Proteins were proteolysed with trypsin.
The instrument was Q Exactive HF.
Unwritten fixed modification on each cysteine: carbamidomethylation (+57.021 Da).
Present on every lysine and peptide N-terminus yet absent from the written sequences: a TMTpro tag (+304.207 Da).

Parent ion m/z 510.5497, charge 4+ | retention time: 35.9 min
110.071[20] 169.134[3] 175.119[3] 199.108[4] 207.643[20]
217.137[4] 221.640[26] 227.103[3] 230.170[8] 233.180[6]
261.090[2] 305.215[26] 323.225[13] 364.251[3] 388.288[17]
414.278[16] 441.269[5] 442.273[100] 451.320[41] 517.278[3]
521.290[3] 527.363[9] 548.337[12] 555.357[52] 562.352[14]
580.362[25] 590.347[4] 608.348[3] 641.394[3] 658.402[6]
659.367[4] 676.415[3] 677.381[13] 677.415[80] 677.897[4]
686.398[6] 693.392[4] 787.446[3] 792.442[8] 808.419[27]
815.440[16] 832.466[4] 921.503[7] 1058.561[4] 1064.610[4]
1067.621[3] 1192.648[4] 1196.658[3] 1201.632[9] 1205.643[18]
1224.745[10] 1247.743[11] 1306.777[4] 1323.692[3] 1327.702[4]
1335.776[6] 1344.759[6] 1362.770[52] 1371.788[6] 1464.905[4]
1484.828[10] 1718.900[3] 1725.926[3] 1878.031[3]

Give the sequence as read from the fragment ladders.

The uncharged mass of the precursor at m/z 510.5497 (4+) is 2038.170 Da.

The y ions, taken from the C-terminus, build up from water plus a proton (19.018):
y1 451.320: +432.302 = K(+304.21)
y2 580.362: +129.042 = E
y3 677.415: +97.053 = P
y4 792.442: +115.027 = D
y5 1224.745: +432.303 = K(+304.21)
y7 1484.828: +260.083 = a gap, perhaps E + M
Mass difference, last y ion to MH+: 554.35 = a gap, perhaps H + L/I, after taking off the terminal +304.21

Start at 1.007 (a proton) and follow the b series from the N-terminus:
b1 442.273: +441.266 = H with the terminal +304.21
b2 555.357: +113.084 = L/I
b3 686.398: +131.041 = M
b4 815.440: +129.042 = E
b5 1247.743: +432.303 = K(+304.21)
b6 1362.770: +115.027 = D
The whole peptide (MH+ - H2O) lies 658.40 above the last b ion, matching a gap of unknown composition

The assignment is HLMEKDPEK, and calculation gives its mass as 2038.170 Da. Caveat: nothing in these steps tells L from I.

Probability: 99%
Matched peaks: 442.273 (b1); 677.415 (y3); 1362.770 (b6); 555.357 (b2); 451.320 (y1); 808.419 (internal-MEKD); 305.215 (cleaved tag); 221.640 (b1^2); 580.362 (y2); 110.071 (immonium H); 414.278 (a1); 815.440 (b4); 562.352 (y2-H2O); 677.381 (internal-EKD); 548.337 (internal-KD); 1247.743 (b5); 1224.745 (y5); 1484.828 (y7); 527.363 (a2); 792.442 (y4); 658.402 (a3); 686.398 (b3); 1344.759 (b6-H2O); 1335.776 (y6-H2O); 693.392 (internal-MEK); 199.108 (internal-PE-CO); 659.367 (internal-EKD-H2O); 787.446 (a4); 227.103 (internal-PE); 261.090 (internal-ME)